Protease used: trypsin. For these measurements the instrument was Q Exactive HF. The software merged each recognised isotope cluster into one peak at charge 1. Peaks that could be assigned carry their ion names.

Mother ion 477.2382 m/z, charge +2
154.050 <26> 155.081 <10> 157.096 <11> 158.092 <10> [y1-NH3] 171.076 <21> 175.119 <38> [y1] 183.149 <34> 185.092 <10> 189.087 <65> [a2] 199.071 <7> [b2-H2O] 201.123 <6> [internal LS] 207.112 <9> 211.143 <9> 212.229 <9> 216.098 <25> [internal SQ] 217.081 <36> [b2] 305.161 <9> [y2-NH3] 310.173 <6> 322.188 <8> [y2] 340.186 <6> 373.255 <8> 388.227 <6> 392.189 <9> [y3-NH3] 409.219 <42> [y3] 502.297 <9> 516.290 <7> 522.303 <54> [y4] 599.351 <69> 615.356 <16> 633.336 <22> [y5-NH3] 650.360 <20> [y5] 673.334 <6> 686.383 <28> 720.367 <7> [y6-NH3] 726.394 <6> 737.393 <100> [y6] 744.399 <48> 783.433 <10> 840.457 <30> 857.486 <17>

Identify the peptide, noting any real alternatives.
1) SESQLSFR [0.99]

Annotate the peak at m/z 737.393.
What appears at m/z 737.393 is y6, namely the last 6 residues (SQLSFR), charge 1+.

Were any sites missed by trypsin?
Zero.

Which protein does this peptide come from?
RNA-binding protein 14 (RBM14, Q96PK6), residues 618 to 625.